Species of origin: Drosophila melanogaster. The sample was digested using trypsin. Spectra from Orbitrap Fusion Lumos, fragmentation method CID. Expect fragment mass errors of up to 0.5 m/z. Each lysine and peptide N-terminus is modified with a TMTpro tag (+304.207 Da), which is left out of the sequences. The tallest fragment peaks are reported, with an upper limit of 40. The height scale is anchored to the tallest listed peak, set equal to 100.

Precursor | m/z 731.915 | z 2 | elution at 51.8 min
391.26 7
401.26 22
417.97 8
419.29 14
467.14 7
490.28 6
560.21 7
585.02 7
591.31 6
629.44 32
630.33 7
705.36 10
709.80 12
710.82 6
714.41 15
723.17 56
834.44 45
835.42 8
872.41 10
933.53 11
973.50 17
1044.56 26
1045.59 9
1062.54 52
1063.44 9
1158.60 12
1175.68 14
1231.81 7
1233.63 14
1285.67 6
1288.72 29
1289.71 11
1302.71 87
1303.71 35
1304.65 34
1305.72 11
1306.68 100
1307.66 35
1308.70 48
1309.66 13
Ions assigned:
401.26,y3
629.44,y5
872.41,y7
973.50,y8
1044.56,y9
419.29,b1
490.28,b2
591.31,b3
705.36,b4
834.44,b5
933.53,b6
1062.54,b7
1175.68,b8
1288.72,b9
1158.60,b8-NH3
391.26,a1
723.17,parent-H2O^2
630.33,y5+i
835.42,b5+i
1045.59,y9+i
1063.44,b7+i
1289.71,b9+i
Best match: NATNEVEIIR 99%
Molecular formula: C56[13C]7H108N16[15N]2O21
Share of listed intensity explained: 48%
Backbone bonds with an ion: 9 of 9
Protein match: Protein still life, isoform SIF type 1 (sif, P91621)
Location: 1719-1728
Protein's organism: Drosophila melanogaster
Precursor neutral mass: 1461.815 Da
Residues whose order the peaks leave open: none